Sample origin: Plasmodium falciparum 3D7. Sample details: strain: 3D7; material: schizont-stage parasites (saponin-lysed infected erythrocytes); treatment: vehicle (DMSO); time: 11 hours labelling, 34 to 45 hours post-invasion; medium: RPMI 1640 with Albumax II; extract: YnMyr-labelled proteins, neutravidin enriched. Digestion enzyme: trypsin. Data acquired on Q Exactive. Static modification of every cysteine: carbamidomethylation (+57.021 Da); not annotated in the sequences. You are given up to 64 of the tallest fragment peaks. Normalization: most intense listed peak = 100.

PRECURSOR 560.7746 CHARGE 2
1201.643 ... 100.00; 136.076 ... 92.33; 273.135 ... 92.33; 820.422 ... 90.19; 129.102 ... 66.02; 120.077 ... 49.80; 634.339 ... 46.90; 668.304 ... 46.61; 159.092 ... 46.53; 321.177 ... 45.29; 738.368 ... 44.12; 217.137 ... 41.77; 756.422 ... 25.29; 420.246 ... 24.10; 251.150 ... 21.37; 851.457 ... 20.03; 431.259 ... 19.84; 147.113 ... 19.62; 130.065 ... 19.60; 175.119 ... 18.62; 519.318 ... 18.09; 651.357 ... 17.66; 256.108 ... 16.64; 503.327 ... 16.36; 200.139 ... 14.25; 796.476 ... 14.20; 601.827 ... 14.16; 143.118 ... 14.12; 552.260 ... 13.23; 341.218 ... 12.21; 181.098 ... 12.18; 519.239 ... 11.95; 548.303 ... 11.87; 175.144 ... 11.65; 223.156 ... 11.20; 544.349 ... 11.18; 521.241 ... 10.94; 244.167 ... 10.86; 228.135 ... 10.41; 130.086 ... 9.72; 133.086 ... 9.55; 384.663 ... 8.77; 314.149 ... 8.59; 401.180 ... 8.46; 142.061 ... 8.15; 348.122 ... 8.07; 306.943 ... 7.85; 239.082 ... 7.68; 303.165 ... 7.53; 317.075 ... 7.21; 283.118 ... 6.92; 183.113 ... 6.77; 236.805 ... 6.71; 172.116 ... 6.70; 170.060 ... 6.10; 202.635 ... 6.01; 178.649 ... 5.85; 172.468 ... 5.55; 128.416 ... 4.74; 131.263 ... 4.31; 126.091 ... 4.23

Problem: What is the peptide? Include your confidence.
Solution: NWWDVVSSK (99%)

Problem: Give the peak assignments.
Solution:
  273.135 a(2)
  820.422 y(7)
  129.102 y(1)-H2O
  634.339 y(6)
  159.092 Imm-W
  321.177 y(3)
  420.246 y(4)
  147.113 y(1)
  519.318 y(5)
  552.260 precursor-NH3^2+
  130.086 y(1)-NH3
  401.180 internal WDV
  303.165 y(3)-H2O
  283.118 b(2)-H2O

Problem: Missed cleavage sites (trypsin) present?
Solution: None.